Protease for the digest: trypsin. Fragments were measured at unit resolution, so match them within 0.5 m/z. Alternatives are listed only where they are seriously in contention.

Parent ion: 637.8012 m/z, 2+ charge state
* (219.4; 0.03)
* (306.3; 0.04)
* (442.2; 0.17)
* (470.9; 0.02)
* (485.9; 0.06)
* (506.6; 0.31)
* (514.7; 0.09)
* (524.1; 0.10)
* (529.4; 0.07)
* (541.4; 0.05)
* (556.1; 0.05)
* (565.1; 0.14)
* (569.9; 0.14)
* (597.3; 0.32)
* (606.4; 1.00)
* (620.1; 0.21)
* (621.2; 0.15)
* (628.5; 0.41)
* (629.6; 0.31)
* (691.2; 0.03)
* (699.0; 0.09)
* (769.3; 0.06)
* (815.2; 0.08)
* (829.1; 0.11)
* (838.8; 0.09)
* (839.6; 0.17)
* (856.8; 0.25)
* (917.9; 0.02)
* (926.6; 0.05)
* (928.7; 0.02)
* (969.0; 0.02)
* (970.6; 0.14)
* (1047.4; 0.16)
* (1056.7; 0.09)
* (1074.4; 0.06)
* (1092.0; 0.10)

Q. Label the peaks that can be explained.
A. 442.2 = y4, 856.8 = y7, 1056.7 = y9, 219.4 = b2, 306.3 = b3, 970.6 = b8, 628.5 = precursor-H2O++

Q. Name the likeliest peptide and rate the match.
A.
* M[+15.9949]ASLHYNHSAK [99%]

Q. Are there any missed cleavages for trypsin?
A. Count: 0.

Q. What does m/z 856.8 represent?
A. m/z 856.8 is due to y7, that is, the last 7 residues (HYNHSAK), charge 1+.

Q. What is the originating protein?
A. Intermembrane lipid transfer protein VPS13D (VPS13D, Q5THJ4), residues 1288 to 1298.

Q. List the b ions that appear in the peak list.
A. b2, b3 and b8.